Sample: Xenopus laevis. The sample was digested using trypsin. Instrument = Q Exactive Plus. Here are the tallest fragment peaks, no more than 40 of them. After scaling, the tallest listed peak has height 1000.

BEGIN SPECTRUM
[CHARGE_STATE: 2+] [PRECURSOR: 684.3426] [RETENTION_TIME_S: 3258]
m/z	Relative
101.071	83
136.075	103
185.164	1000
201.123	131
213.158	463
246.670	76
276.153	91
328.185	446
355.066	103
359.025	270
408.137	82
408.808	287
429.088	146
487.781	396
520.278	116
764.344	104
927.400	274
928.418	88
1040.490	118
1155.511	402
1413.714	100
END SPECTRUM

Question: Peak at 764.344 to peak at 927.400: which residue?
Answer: Measured gap 163.056 versus residue mass 163.063: a match to tyrosine (Y).

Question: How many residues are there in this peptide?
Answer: Length: 11 residues.

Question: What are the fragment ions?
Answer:
136.075	Imm-Y
185.164	a2
213.158	b2
276.153	y2
328.185	b3
408.137	internal YED
520.278	y4
764.344	y6
927.400	y7
1040.490	y8
1155.511	y9

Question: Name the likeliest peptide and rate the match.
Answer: LVDIYEDMLEK, probability 0.99

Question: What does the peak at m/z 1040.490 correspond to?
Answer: The peak at m/z 1040.490 is the ion y8, which here means the last 8 residues (IYEDMLEK), charge 1+.

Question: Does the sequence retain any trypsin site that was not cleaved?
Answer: No.

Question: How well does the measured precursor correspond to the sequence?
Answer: The calculated value is m/z 684.3418, and the resulting error is +1.2 ppm.

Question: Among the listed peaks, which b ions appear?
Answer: b2 and b3.